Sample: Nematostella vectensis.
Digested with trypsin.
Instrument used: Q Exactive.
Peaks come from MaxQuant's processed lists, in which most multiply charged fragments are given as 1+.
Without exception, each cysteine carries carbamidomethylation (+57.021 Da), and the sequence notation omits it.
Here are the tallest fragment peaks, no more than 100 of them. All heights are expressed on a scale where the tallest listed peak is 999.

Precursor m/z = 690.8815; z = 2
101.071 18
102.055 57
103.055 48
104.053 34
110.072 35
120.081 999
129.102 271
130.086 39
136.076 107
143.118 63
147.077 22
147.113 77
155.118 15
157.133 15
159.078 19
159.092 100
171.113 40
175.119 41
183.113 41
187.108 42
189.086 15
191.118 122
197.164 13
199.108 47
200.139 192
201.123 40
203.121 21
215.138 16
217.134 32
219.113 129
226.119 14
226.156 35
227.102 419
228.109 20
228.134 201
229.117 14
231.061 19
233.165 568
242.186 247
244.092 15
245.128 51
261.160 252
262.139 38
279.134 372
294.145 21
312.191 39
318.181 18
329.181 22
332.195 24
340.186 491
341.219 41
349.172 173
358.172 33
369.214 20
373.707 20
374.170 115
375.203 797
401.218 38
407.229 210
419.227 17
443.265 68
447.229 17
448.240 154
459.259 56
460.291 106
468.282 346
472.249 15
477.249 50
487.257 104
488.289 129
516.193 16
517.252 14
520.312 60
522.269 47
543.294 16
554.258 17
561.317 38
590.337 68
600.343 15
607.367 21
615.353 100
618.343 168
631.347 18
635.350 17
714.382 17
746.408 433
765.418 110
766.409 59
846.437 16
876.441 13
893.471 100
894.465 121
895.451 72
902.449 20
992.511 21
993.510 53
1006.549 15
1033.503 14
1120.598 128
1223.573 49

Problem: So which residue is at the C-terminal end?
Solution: Tyrosine [Y].

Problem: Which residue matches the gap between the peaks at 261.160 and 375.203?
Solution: The separation is 114.043, consistent with asparagine (N) at residue mass 114.043.

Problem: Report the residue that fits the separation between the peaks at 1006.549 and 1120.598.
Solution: The gap is 114.049, which matches asparagine (N), residue mass 114.043.

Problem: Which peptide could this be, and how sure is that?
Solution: FINLFPEIKPY
Certainty: 99%

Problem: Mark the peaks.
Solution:
102.055 immonium E
120.081 immonium F
136.076 immonium Y
199.108 internal PE-CO
200.139 internal IN-CO
217.134 internal FP-CO
226.156 internal KP
227.102 internal PE
228.134 internal IN
233.165 a2
242.186 internal IK
245.128 internal FP
261.160 b2
279.134 y2
340.186 internal PEI
341.219 internal INL
358.172 b3-NH3
373.707 y6 2+
374.170 internal FPE
375.203 b3
407.229 y3
460.291 a4
468.282 internal PEIK
487.257 internal LFPE
488.289 b4
520.312 y4
600.343 b10 2+
631.347 y5-H2O
635.350 b5
746.408 y6
876.441 y7-NH3
893.471 y7
1006.549 y8
1120.598 y9

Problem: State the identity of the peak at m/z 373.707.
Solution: Peak at m/z 373.707, assigned y6 2+: the last 6 residues (PEIKPY), charge 2+.

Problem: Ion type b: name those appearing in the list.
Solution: b2, b3, b4, b5 and b10.